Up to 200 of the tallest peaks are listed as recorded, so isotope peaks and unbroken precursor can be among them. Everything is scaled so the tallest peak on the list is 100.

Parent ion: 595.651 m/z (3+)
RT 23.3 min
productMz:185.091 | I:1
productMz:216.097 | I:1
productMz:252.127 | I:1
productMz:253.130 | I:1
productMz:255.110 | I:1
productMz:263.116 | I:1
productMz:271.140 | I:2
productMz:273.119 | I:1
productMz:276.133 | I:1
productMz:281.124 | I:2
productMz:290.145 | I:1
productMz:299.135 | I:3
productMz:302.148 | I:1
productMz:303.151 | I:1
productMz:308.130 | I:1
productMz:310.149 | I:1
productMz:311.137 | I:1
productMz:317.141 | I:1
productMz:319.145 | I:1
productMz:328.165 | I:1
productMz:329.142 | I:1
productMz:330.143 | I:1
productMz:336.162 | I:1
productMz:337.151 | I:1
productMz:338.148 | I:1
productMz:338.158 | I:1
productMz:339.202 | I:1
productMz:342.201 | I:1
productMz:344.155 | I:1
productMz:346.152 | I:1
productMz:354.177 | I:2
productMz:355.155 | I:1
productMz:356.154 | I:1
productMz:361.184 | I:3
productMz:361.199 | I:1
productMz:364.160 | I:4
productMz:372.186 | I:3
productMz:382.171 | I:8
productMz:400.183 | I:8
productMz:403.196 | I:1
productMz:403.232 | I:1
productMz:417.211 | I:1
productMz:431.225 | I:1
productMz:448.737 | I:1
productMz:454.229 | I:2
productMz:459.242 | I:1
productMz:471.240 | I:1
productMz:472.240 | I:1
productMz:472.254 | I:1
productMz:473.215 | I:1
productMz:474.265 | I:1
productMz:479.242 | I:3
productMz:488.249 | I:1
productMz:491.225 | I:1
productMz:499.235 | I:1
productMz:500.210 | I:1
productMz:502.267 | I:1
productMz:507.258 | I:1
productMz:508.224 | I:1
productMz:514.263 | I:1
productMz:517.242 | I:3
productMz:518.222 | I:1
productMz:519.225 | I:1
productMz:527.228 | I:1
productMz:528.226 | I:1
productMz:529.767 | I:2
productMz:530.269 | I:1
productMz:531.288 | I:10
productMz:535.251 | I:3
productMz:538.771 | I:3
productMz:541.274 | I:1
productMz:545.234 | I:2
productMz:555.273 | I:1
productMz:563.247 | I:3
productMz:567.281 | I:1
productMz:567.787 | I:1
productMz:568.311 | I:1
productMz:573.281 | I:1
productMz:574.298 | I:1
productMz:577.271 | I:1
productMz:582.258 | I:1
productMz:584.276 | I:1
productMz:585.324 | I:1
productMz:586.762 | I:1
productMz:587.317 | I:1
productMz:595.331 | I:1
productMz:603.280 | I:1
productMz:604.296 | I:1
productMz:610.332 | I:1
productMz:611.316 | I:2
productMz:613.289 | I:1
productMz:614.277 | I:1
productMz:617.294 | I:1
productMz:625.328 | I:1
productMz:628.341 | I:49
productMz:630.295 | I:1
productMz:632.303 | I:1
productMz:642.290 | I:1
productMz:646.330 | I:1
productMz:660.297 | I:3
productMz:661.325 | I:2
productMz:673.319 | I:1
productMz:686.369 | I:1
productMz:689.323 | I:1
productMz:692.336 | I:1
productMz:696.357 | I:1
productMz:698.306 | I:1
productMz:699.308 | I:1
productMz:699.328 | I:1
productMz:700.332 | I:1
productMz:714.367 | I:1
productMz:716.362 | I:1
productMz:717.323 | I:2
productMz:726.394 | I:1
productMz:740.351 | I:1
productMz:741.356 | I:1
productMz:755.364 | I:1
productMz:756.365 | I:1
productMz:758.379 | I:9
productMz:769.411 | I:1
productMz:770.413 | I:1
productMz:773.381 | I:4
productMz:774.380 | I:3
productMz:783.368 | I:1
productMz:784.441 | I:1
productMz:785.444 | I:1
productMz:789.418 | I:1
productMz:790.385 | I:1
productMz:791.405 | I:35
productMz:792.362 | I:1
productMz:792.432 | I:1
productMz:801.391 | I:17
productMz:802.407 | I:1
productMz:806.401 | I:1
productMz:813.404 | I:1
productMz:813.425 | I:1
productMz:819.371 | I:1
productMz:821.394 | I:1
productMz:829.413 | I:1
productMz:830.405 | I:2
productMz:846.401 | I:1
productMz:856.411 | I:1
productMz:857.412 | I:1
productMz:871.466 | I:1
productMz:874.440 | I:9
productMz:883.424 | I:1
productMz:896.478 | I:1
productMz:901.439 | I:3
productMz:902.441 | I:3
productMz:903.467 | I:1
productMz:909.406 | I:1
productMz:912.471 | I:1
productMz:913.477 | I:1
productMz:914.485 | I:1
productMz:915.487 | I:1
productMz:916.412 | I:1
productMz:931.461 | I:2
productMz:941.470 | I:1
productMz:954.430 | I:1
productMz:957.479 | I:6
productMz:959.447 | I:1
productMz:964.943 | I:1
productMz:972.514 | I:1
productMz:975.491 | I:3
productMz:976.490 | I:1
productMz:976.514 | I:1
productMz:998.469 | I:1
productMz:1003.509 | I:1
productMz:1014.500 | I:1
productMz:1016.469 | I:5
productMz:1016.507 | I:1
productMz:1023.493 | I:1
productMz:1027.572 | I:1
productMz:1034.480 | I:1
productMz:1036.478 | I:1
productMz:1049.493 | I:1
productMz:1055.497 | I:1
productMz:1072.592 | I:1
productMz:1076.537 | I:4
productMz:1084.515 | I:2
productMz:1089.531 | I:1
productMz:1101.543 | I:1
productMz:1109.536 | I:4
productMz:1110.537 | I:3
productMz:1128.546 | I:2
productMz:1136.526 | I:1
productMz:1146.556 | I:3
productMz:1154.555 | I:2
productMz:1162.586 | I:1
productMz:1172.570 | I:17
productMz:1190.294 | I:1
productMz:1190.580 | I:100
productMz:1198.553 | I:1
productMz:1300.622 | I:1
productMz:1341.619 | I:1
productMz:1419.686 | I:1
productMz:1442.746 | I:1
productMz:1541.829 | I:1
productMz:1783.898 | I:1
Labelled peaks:
| m/z | ion |
|---|---|
| 290.145 | y2 |
| 604.296 | y5 |
| 661.325 | y6 |
| 758.379 | y7 |
| 871.466 | y8 |
| 972.514 | y9 |
| 1442.746 | y13 |
| 1541.829 | y14 |
| 585.324 | b5 |
| 714.367 | b6 |
| 813.425 | b7 |
| 1027.572 | b9 |
| 273.119 | y2-NH3 |
| 454.229 | b4-H2O |
| 696.357 | b6-H2O |
| 896.478 | b8-H2O |
| 448.737 | b8-H2O++ |
| 686.369 | a6 |
| 785.444 | a7 |
Best hit: DKVELEVTLPGEGKDR (60%)

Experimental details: The sample analysed here came from Mus musculus. Experimental condition: material: bone marrow myeloma cells; treatment: immunoprecipitation with anti-YBX1 antibody; extract: YBX1 immunoprecipitate, in-gel trypsin digest. Protease for the digest: trypsin. Acquisition: CID on Q Exactive HF.